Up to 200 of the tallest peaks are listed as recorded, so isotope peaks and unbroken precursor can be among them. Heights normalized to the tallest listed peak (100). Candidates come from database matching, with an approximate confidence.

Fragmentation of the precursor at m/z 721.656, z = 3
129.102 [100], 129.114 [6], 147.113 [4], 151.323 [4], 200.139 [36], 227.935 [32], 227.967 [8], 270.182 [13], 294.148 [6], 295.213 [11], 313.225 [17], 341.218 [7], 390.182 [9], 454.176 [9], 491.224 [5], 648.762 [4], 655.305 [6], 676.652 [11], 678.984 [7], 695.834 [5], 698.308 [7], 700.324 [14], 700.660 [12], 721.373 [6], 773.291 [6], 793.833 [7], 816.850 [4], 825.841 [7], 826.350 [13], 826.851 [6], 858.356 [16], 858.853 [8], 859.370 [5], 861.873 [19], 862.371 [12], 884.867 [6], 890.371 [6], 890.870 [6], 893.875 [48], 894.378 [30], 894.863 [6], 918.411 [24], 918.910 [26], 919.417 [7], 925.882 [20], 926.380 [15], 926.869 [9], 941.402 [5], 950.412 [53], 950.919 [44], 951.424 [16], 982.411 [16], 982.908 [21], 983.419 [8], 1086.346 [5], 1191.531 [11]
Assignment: AKLAEQAERYDDM[+15.9949]ATC[+57.0215]M[+15.9949]K [probable, 90%]
PTMs: oxidation on M13, carbamidomethylation on C16 and oxidation on M17
Molecular formula: C87H143N25O33S3
Monoisotopic mass: 2161.9442 Da
Matched intensity: 62%
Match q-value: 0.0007
Observed mass: 2161.946 Da
Ions assigned: 129.102 = y1-18 | 950.412 = y16-64^2 | 893.875 = y15-64^2 | 950.919 = y16-64^2+i | 200.139 = b2 | 894.378 = y15-64^2+i | 982.908 = y16^2+i | 925.882 = y15^2 | 313.225 = b3 | 951.424 = y16-64^2+2i | 982.411 = y16^2 | 926.380 = y15^2+i | 700.324 = parent-64^3 | 700.660 = parent-64^3+i | 295.213 = b3-18 | 390.182 = y3-64 | 454.176 = y3 | 825.841 = y13^2 | 793.833 = y13-64^2 | 294.148 = y2 | 129.114 = immonium R | 773.291 = y6 | 695.834 = b12^2 | 147.113 = y1

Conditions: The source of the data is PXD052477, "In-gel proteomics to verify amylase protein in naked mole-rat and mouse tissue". Species in the dataset: Mus musculus and Heterocephalus glaber. Sample conditions: extract: in-gel tryptic digest. Digestion: trypsin. The fragmentation method was HCD, and the measurements were made on Orbitrap Exploris 480.